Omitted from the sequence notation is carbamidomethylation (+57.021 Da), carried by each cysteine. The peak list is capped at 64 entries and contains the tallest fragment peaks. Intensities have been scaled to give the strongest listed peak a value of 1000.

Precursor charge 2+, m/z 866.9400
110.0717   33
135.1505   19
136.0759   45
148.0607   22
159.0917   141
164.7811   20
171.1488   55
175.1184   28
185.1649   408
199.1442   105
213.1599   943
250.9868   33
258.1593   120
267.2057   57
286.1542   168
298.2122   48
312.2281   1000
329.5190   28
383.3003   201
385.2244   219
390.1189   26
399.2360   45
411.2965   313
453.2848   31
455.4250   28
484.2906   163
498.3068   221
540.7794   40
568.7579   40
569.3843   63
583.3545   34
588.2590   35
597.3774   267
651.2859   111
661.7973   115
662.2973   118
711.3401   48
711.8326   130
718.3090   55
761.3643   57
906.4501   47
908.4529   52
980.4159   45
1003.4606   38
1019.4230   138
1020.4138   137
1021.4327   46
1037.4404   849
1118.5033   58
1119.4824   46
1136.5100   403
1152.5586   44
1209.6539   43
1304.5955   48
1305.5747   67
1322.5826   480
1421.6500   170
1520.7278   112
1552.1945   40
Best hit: IVVVWVGTNNHGHTAE (high)
Mods: none
Precursor neutral mass: 1731.865 Da
Order taken from the database: I1-V2, T8-N10, H11-A15
Identified fragments: 148.0607: y1, 651.2859: y6, 980.4159: y9, 1037.4404: y10, 1136.5100: y11, 568.7579: y11^2, 1322.5826: y12, 661.7973: y12^2, 1421.6500: y13, 1520.7278: y14, 213.1599: b2, 312.2281: b3, 411.2965: b4, 597.3774: b5, 1019.4230: y10-H2O, 1020.4138: y10-NH3, 1118.5033: y11-H2O, 1119.4824: y11-NH3, 185.1649: a2, 383.3003: a4, 569.3843: a5, 171.1488: int VV-CO, 199.1442: int VV, 258.1593: int VW-CO, 286.1542: int VW, 298.2122: int VVV, 385.2244: int VVW, 484.2906: int VVVW, 110.0717: immonium H, 159.0917: immonium W, 662.2973: y12^2 M+1

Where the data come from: The biological source of the sample is Homo sapiens. Dissociation method: HCD.